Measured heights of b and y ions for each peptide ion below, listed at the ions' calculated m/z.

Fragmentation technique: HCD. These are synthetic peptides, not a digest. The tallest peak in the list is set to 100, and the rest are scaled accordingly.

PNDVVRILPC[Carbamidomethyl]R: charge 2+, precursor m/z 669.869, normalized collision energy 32
1) 175.119 (56) y1
2) 212.103 (13) b2
3) 327.130 (30) b3
4) 335.150 (1) y2
5) 397.730 (2) b7(2+)
6) 407.739 (3) y6(2+)
7) 426.198 (17) b4
8) 432.202 (30) y3
9) 454.272 (3) b8(2+)
10) 457.274 (5) y7(2+)
11) 502.798 (3) b9(2+)
12) 506.808 (100) y8(2+)
13) 525.267 (5) b5
14) 545.286 (20) y4
15) 564.321 (13) y9(2+)
16) 621.343 (8) y10(2+)
17) 658.370 (22) y5
18) 681.368 (12) b6
19) 794.452 (13) b7
20) 907.536 (33) b8
21) 1164.619 (12) b10

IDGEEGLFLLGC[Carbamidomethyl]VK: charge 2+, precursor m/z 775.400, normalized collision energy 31
1) 147.113 (25) y1
2) 229.118 (39) b2
3) 246.181 (11) y2
4) 286.140 (25) b3
5) 406.212 (16) y3
6) 415.182 (16) b4
7) 463.233 (80) y4
8) 576.317 (61) y5
9) 601.246 (18) b6
10) 689.401 (66) y6
11) 714.330 (4) b7
12) 836.470 (100) y7
13) 861.399 (11) b8
14) 949.554 (28) y8
15) 1006.575 (87) y9
16) 1135.618 (56) y10
17) 1264.661 (5) y11
18) 1321.682 (41) y12
19) 1436.709 (29) y13

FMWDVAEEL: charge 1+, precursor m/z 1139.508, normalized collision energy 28
1) 279.116 (44) b2
2) 465.195 (19) b3
3) 580.222 (100) b4
4) 679.291 (37) b5
5) 750.328 (30) b6
6) 879.371 (24) b7
7) 1008.413 (15) b8

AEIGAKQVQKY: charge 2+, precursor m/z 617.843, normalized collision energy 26
1) 182.081 (4) y1
2) 201.087 (49) b2
3) 310.176 (49) y2
4) 314.171 (10) b3
5) 371.193 (5) b4
6) 399.229 (2) b8(2+)
7) 438.235 (10) y3
8) 442.230 (9) b5
9) 461.261 (20) y8(2+)
10) 463.259 (3) b9(2+)
11) 517.803 (100) y9(2+)
12) 527.306 (20) b10(2+)
13) 537.303 (6) y4
14) 570.325 (5) b6
15) 582.325 (14) y10(2+)
16) 665.362 (8) y5
17) 698.383 (12) b7
18) 793.457 (11) y6
19) 797.452 (29) b8
20) 864.494 (8) y7
21) 921.515 (40) y8
22) 925.510 (67) b9
23) 1034.599 (14) y9
24) 1053.605 (2) b10

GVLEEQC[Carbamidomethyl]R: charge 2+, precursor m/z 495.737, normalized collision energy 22
1) 157.097 (21) b2
2) 175.119 (3) y1
3) 270.181 (20) b3
4) 335.150 (7) y2
5) 361.150 (2) y5(2+)
6) 399.224 (7) b4
7) 417.692 (100) y6(2+)
8) 463.208 (13) y3
9) 467.227 (2) y7(2+)
10) 528.266 (2) b5
11) 592.251 (39) y4
12) 656.325 (1) b6
13) 721.293 (56) y5
14) 816.356 (2) b7
15) 834.377 (40) y6

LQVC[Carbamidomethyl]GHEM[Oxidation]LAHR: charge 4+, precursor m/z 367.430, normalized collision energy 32
1) 156.593 (8) y2(2+)
2) 175.119 (100) y1
3) 192.111 (5) y3(2+)
4) 242.150 (21) b2
5) 248.653 (3) y4(2+)
6) 312.178 (71) y2
7) 376.168 (4) y9(3+)
8) 383.215 (76) y3
9) 412.690 (3) b7(2+)
10) 455.222 (27) y7(2+)
11) 483.732 (24) y8(2+)
12) 496.299 (45) y4
13) 563.748 (35) y9(2+)
14) 643.334 (15) y5
15) 772.377 (19) y6
16) 966.457 (1) y8